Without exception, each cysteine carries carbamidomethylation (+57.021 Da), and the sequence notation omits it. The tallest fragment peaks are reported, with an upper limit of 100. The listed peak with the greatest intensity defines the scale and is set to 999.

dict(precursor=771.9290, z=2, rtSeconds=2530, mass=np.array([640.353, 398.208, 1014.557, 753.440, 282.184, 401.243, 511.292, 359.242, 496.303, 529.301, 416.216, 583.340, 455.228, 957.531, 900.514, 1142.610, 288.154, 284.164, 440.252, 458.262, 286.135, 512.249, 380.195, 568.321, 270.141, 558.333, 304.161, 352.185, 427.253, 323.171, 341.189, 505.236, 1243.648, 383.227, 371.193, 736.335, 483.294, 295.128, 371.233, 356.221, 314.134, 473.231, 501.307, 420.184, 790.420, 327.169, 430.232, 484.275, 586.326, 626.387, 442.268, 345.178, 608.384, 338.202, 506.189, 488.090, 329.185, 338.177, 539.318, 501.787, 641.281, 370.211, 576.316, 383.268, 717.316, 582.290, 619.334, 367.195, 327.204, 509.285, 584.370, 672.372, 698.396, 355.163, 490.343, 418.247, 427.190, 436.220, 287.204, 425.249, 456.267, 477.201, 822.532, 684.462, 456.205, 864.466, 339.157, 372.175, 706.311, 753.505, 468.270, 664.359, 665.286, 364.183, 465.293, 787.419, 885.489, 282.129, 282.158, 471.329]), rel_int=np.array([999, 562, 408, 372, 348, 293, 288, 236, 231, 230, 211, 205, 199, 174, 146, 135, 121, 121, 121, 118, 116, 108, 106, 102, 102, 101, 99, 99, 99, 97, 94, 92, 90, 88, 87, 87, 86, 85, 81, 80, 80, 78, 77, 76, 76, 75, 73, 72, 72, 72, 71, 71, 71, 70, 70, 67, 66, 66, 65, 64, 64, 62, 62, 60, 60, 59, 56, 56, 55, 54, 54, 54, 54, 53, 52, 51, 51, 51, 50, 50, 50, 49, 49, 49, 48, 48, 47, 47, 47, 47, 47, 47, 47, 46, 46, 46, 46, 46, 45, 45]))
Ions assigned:
y3 359.242
y4 496.303
y5 583.340
y6 640.353
y7 753.440
y8 900.514
y9 957.531
y10 1014.557
y12 1142.610
y13 1243.648
b4 401.243
b5 458.262
b6 529.301
b7 586.326
b9 790.420
b3-H2O 282.184
b4-H2O 383.227
b5-H2O 440.252
b6-H2O 511.292
b7-H2O 568.321
b10-H2O 885.489
a6 501.307
int. SVT 288.154
int. VTGA 329.185
int. SVTG 345.178
Sequence: ISVTGAGGFIGSHIAR
ID confidence: high
Molecular formula: C68H111N21O20
Precursor mass error: +7.8 ppm
Species: Hordeum vulgare
Order taken from the database: I1-V3, I14-R16

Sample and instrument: The sample derives from Hordeum vulgare. The study characterises the proteome of barley mitotic metaphase chromosomes purified by flow cytometric sorting, testing several nuclease-assisted protein extraction and peptide fractionation protocols. Enrichment of chromosomal proteins was assessed against the original root-tip homogenate and the chromosome-depleted fraction. Sample details: strain: Morex. The digesting enzyme was trypsin. Analysis was carried out on maXis.